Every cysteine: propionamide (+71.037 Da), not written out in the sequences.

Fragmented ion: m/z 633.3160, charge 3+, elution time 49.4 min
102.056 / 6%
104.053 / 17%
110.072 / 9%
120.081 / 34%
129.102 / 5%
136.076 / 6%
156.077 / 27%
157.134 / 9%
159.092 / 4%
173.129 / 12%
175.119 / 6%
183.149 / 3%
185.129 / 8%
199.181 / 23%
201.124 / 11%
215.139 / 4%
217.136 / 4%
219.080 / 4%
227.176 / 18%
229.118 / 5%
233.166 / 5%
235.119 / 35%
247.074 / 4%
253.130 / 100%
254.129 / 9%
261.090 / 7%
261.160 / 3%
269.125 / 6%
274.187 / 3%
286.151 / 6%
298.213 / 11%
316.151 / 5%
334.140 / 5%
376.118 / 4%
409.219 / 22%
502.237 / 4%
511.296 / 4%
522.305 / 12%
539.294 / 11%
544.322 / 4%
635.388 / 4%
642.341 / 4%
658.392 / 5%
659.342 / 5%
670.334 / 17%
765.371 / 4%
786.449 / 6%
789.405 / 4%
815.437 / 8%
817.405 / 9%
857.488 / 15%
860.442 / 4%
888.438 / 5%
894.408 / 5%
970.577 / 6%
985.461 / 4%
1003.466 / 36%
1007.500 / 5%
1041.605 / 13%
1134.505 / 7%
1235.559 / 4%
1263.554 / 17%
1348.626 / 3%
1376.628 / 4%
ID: ERPGVMFADMELIGVPH (prob. 99%)
Modified residues: none; Molecular formula: C84H132N22O24S2; Share of listed intensity explained: 71%; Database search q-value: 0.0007
Peaks accounted for: 102.056 (a1+), 104.053 (immonium M), 110.072 (immonium H), 120.081 (immonium F), 156.077 (y1+), 199.181 (internal LI-CO), 219.080 (internal DM-CO), 227.176 (internal LI), 235.119 (y2-H2O+), 247.074 (internal DM), 253.130 (y2+), 261.090 (internal ME), 269.125 (b2-NH3+), 286.151 (b2+), 334.140 (internal FAD), 376.118 (internal DME), 409.219 (y4+), 502.237 (b9++), 511.296 (a5+), 522.305 (y5+), 539.294 (b5+), 635.388 (y6+), 642.341 (a6+), 670.334 (b6+), 789.405 (a7+), 817.405 (b7+), 860.442 (a8+), 888.438 (b8+), 985.461 (b9-H2O+), 1003.466 (b9+), 1134.505 (b10+), 1235.559 (a11+), 1263.554 (b11+), 1376.628 (b12+)

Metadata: The proteins were cleaved with trypsin. The data come from Q Exactive.